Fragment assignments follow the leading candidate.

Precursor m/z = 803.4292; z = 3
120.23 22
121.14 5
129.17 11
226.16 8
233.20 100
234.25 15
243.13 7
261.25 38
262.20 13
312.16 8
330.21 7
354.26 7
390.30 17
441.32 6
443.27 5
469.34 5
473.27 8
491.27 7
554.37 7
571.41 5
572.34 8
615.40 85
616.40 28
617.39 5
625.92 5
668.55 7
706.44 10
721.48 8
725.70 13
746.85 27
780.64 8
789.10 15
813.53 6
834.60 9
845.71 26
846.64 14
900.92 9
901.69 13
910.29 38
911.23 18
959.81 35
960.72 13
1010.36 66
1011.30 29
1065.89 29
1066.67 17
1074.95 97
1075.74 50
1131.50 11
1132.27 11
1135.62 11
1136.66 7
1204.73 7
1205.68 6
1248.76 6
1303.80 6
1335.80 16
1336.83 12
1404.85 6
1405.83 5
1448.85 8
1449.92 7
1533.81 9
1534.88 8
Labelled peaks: [(262.20, "y2 +DK"), (615.40, "y5 +PQK"), (1135.62, "y9"), (1248.76, "y10 +L"), (1335.80, "y11 +S"), (668.55, "y11^2"), (1448.85, "y12 +I"), (789.10, "y13^2 +Q"), (845.71, "y14^2 +L"), (910.29, "y15^2 +E"), (959.81, "y16^2 +V"), (1074.95, "y18^2 +ET"), (261.25, "b2 +FL"), (491.27, "b4 +ET"), (129.17, "y1-18"), (243.13, "b2-18"), (473.27, "b4-18"), (233.20, "a2"), (390.30, "y3 or b3"), (1010.36, "y17^2 or b17^2"), (1131.50, "y19^2 or b19^2"), (120.23, "imm. F"), (616.40, "y5 M+1"), (1136.66, "y9 M+1"), (1336.83, "y11 M+1"), (1449.92, "y12 M+1")]
Ranked matches:
* FLETVELQISLKNYDPQKDK: 99%
Modifications: none | Formula: C109H174N26O35 | Precursor error: +0.9 ppm | Matched intensity: 62% | Bonds covered: 11 of 19 | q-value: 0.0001 | Observed mass: 2407.266 Da

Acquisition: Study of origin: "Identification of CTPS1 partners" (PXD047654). The sample was sourced from Homo sapiens. The sample: strain: HEK293T; material: cells; extract: GFP-Trap immunoprecipitate, on-bead tryptic digest. Protease: trypsin. These are HCD spectra acquired on Orbitrap Fusion. Fragment m/z values are accurate only to about 0.5.